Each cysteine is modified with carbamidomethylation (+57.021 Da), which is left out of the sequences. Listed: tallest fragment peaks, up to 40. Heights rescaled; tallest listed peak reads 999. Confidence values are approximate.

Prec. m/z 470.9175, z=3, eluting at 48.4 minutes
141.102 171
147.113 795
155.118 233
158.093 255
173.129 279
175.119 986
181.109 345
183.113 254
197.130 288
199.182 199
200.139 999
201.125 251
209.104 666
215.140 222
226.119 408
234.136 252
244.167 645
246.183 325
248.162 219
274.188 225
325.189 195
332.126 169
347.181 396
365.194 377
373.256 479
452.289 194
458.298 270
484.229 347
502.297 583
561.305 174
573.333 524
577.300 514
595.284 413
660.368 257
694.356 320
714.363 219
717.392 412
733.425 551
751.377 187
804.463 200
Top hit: TVHAGEVGSAEVVR - confident
Mods: none | Calculated mass: 1409.7263 Da | Matched intensity: 39% | Bond coverage: 9 of 13 | Protein match: Adenosine deaminase (Ada, Q920P6) | Neutral mass: 1409.731 Da | Residues whose order the peaks leave open: T1-V2, H3-E6
Assignments:
* 158.093 = y1-17
* 173.129 = a2
* 175.119 = y1
* 183.113 = b2-18
* 201.125 = b2
* 274.188 = y2
* 365.194 = internal VHAG
* 373.256 = y3
* 502.297 = y4
* 573.333 = y5
* 595.284 = b6
* 660.368 = y6
* 694.356 = b7
* 717.392 = y7
* 751.377 = b8

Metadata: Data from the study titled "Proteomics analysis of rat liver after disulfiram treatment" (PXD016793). The sample was taken from Rattus norvegicus. Experimental condition: strain: Sprague-Dawley; material: liver; treatment: none (standard diet alone); dose: 0 mg/kg body weight; medium: standard diet; time: 12 weeks. Digestion of the proteins employed trypsin. Run on Q Exactive, fragmented with HCD.